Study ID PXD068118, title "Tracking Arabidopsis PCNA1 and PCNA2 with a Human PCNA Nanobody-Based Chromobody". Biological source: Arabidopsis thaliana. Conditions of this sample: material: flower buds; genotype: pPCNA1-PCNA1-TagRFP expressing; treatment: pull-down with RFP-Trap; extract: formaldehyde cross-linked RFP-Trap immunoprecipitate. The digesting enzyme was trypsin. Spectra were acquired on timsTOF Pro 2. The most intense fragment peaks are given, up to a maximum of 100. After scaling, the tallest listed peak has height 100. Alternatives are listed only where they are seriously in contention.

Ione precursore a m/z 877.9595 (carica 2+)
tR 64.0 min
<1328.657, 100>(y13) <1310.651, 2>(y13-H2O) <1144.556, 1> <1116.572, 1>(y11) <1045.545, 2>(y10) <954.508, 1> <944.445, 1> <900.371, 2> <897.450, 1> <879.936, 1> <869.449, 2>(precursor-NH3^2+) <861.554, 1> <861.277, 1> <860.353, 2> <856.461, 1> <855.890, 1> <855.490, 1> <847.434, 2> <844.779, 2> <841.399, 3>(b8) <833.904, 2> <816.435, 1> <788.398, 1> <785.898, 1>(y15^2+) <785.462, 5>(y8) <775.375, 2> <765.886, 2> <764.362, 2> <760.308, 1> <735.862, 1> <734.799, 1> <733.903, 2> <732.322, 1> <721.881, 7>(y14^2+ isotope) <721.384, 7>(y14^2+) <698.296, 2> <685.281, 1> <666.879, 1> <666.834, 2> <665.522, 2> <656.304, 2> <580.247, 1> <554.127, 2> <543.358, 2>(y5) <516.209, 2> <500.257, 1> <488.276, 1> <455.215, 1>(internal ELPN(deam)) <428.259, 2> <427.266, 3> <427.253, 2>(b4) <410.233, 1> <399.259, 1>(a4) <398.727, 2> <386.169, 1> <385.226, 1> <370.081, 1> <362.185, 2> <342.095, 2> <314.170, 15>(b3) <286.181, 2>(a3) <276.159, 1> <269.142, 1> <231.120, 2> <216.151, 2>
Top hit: AIELPN(deam)AMENAGAALIR
Reliability: 98%
PTMs: deamidation on N6 | Monoisotopic mass: 1753.9033 Da | Error: +0.7 ppm | Share of listed intensity explained: 67% | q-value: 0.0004 | Precursor neutral mass: 1753.904 Da | Stretches of unproven order: A1-I2, P5-N6, N10-G12, A13-R17